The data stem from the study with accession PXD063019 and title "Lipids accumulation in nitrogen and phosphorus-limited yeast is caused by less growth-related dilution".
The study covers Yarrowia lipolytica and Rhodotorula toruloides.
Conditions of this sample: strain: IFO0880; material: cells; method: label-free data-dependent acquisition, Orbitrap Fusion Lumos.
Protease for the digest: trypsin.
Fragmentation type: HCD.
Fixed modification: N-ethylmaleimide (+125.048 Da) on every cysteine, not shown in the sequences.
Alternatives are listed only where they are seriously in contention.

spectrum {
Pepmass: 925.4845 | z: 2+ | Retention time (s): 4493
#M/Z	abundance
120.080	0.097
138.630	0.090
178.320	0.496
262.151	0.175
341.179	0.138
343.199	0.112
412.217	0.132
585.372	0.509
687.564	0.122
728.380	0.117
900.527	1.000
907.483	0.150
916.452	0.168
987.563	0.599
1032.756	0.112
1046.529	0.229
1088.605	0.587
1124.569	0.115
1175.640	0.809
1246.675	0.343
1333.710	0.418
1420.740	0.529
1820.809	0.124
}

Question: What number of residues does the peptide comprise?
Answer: 19 residues in total.

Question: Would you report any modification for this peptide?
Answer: No modification to report.

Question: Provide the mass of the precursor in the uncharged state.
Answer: With 1.00728 as the proton mass, (m/z − 1.00728) × 2 = 1848.954 Da.

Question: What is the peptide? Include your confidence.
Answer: ALSSASSASTSPFAPLLSR - 99%

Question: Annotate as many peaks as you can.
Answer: y2 +SR = 262.15, y5 +PLL = 585.37, y8 +PFA = 900.53, y9 +S = 987.56, y10 +T = 1088.61, y11 +S = 1175.64, y12 +A = 1246.68, y13 +S = 1333.71, y14 +S = 1420.74, b4-18 = 341.18, b5-18 = 412.22, imm(F) = 120.08

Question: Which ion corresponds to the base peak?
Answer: At m/z 900.527: y8, corresponding to the last 8 residues (PFAPLLSR), charge 1+.

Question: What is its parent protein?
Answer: Nucleoporin nup189 (FGENESH: predicted gene_14.92, A0A0K3CTW7, Rhodotorula toruloides), residues 879 to 897.